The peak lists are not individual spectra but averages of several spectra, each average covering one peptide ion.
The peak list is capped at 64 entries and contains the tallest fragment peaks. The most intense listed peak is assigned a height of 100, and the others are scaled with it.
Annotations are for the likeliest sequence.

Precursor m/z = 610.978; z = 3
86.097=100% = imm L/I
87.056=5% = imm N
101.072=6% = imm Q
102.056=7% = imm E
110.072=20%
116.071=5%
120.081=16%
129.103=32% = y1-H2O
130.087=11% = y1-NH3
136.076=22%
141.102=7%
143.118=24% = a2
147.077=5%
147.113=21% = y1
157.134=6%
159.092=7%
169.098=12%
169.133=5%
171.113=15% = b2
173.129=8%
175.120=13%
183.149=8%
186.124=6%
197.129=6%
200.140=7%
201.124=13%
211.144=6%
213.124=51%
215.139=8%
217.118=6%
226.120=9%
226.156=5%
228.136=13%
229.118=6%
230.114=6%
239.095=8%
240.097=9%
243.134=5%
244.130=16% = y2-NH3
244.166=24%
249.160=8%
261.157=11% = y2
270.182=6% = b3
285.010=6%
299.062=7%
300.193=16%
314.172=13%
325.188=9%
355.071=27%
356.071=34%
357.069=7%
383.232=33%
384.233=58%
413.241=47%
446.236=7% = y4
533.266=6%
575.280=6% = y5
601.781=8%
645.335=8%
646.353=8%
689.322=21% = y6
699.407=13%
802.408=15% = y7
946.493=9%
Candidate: GLVEQTNSSLLNENANK
Confidence: 99%
Also possible: -
Chemical formula: C75H127N23O30 | Monoisotopic mass: 1829.9119 Da | Bond coverage: 8 of 16

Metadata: Organism: Escherichia coli. Precursor fragmentation: HCD.